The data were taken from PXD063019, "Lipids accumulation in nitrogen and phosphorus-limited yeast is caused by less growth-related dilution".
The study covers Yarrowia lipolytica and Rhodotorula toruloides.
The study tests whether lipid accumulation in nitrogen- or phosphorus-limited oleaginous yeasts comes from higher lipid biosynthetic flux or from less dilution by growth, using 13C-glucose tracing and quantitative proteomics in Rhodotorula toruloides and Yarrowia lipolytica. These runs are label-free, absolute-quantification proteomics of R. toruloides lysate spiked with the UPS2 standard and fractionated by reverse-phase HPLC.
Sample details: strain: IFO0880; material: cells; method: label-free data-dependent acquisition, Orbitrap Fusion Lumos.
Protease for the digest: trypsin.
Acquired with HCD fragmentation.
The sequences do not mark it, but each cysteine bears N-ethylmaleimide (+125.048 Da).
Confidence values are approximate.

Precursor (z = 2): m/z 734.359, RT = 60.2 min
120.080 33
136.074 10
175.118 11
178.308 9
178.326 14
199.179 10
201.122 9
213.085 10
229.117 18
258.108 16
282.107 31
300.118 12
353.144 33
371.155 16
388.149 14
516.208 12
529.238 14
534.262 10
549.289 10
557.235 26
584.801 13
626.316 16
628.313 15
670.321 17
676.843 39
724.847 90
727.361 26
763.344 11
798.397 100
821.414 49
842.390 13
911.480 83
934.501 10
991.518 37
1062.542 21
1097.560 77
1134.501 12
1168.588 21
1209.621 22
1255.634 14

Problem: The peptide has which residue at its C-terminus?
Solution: Arginine [R].

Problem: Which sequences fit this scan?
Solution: DPSAWIATGHWAR (confidence 0.99)

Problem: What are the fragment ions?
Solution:
y1: 175.118
b2: 213.085
b3-H2O: 282.107
b3: 300.118
b4-H2O: 353.144
b4: 371.155
a5: 529.238
y9^2: 549.289
b5: 557.235
y10^2: 584.801
y5: 626.316
y11^2: 628.313
b6: 670.321
y12^2: 676.843
y6: 727.361
y7: 798.397
b8: 842.390
y8: 911.480
y9: 1097.560
y10: 1168.588
y11: 1255.634
Likely co-fragmented peptide: QEFAGLGGDAQFVK, 2+, precursor 733.87. Ions: b2 258.108, y8 821.414, y9 934.501, y10 991.518, y12 1209.621